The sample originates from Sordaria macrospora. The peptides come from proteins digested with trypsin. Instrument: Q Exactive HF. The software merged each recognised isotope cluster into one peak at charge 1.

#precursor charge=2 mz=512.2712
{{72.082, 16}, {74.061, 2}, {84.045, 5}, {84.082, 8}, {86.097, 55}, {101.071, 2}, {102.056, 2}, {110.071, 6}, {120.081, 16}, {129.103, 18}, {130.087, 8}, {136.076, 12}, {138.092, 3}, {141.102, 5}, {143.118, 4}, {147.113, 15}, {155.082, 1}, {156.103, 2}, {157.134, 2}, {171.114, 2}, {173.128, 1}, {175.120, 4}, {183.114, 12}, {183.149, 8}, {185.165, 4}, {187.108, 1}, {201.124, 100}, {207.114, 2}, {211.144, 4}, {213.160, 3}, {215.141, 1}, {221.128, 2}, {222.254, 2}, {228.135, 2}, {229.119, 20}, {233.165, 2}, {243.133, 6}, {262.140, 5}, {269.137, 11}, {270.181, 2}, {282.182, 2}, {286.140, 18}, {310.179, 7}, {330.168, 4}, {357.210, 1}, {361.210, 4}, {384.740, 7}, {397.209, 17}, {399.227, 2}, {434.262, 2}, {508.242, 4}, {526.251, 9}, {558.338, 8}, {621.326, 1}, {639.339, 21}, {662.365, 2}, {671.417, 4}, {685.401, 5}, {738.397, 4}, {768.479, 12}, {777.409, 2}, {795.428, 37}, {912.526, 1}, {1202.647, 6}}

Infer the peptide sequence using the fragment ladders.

The neutral mass calculated from the precursor m/z 512.2712 and charge 2+ is 1022.528 Da.

From a start of water plus a proton (19.018), the y ions read from the C-terminal end:
y1 147.113: +128.095 = K
y2 310.179: +163.066 = Y
y3 397.209: +87.030 = S
y4 526.251: +129.042 = E
y5 639.339: +113.088 = L/I
y? 795.428: +156.089 = tentatively R, or G + V, order unknown
End of the y ladder to MH+: 228.11 = tentatively D + L/I, or E + V, or M + P, order unknown

b ladder as read from the N-terminus, with a proton (1.007) as the base:
b2 229.119: +228.112 = tentatively D + L/I, or E + V, or M + P, order unknown
b3 286.140: +57.021 = G

Given the precursor mass, the b ion at 286.140 and the y ion at 639.339 break bonds that are 99.06 apart: V

Putting the steps together: [228.112 Da]GVLESYK. This is not a full sequence. Leu and Ile weigh the same, so both are written L.

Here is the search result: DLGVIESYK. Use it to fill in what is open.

Gap 228.112 -> DL (228.111)
Peptide mass: 1022.528 Da (calculated).

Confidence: 0.99
Peak annotations: 147.113 (y1), 310.179 (y2), 397.209 (y3), 526.251 (y4), 639.339 (y5), 795.428 (y7), 229.119 (b2), 286.140 (b3), 129.103 (y1-H2O), 130.087 (y1-NH3), 508.242 (y4-H2O), 621.326 (y5-H2O), 777.409 (y7-H2O), 201.124 (a2), 143.118 (int LG-CO), 171.114 (int LG), 185.165 (int VI-CO), 213.160 (int VI), 215.141 (int IE-CO), 243.133 (int IE), 270.181 (int LGV), 330.168 (int IES), 399.227 (int GVIE), 72.082 (Imm-V), 84.045 (Imm-E-H2O), 84.082 (Imm-K-NH3), 86.097 (Imm-L/I), 102.056 (Imm-E), 136.076 (Imm-Y)